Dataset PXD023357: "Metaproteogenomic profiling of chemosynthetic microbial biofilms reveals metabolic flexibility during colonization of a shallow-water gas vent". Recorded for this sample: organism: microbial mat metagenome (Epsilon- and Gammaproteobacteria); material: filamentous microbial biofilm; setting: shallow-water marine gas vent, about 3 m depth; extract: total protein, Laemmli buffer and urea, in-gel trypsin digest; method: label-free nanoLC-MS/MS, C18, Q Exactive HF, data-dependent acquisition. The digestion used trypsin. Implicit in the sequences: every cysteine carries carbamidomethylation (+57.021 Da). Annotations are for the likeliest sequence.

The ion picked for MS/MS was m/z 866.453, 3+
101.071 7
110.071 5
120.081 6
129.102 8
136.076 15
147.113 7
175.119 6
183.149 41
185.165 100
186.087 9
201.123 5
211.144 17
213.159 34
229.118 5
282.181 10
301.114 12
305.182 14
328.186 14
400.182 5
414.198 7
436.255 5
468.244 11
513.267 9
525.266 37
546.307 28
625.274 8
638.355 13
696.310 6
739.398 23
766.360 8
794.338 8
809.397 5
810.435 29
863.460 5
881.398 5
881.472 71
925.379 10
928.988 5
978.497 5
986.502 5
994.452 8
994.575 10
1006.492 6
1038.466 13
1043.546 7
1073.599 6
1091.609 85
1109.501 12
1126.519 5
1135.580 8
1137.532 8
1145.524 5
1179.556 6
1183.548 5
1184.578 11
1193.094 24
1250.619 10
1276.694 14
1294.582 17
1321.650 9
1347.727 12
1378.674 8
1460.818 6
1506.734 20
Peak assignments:
a2: 185.165
y11: 1091.609
y9: 881.472
PI-CO internal: 183.149
y5: 525.266
b2: 213.159
y8: 810.435
y11^2+: 546.307
y24^2+: 1193.094
y7: 739.398
b15: 1506.734
PI internal: 211.144
imm. Y: 136.076
y13: 1276.694
b3: 328.186
y3: 305.182
y6: 638.355
DGQ internal: 301.114
y14: 1347.727
y4: 468.244
y24-NH3^2+: 1184.578
PIA internal: 282.181
b12: 1250.619
GQ internal: 186.087
b5: 513.267
b13: 1321.650
y23^2+: 1135.580
y1-H2O: 129.102
b14: 1378.674
b11: 1137.532
y1: 147.113
imm. Q: 101.071
IDGQ internal: 414.198
y15: 1460.818
y11-H2O: 1073.599
b10: 1006.492
y9-H2O: 863.460
y20^2+: 986.502
y19^2+: 928.988
ID internal: 229.118
imm. H: 110.071
a10: 978.497
ID-CO internal: 201.123
Possible identities: {"VIDGQLDGAHMLAGQPIAATIGYGTK": 0.50, "VIDGQLDGAHMLAGQPLAATIGYGTK": 0.50}
Precursor neutral mass: 2596.337 Da